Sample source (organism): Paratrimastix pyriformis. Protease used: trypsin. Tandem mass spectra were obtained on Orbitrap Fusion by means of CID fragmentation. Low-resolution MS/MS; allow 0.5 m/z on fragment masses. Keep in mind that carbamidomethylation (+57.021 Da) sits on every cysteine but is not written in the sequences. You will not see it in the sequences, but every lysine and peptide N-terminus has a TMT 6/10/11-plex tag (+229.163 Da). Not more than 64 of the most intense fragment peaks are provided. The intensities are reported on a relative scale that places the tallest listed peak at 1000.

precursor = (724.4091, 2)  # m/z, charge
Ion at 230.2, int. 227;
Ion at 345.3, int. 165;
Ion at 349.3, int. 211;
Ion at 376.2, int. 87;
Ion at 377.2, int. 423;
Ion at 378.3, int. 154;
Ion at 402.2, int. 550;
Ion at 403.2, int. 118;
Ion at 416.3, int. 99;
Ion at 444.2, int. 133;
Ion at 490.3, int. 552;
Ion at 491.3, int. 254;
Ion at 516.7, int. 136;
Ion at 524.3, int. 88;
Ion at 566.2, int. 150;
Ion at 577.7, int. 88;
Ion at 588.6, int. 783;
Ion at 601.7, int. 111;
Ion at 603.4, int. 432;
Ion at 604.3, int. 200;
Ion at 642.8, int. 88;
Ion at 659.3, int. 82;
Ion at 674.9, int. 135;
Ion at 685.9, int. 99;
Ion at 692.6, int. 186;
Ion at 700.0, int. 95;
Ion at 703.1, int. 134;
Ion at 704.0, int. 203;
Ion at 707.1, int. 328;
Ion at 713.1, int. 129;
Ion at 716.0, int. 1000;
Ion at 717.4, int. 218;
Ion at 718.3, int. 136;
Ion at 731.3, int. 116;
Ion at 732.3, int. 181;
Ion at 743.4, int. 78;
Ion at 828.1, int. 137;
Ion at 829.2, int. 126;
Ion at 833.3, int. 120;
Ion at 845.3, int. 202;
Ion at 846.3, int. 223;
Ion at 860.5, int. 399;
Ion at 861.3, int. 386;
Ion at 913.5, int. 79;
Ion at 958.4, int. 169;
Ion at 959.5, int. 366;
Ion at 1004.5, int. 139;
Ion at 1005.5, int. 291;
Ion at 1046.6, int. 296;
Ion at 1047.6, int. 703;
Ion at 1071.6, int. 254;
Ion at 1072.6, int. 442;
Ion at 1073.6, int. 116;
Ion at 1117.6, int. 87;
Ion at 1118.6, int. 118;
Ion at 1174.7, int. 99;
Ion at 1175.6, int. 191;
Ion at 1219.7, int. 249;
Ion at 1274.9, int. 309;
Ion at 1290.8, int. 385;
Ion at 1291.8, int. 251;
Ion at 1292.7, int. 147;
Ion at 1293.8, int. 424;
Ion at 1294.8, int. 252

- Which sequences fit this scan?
  FLLQEGEAGVR
Est. probability: 99%

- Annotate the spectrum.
  349.3: a1, 377.2: b1, 378.3: b1 13C, 402.2: y4, 403.2: y4 13C, 490.3: b2, 603.4: b3, 604.3: b3 13C, 717.4: y7, 731.3: b4, 845.3: y8, 860.5: b5, 958.4: y9, 1046.6: b7, 1071.6: y10, 1117.6: b8, 1174.7: b9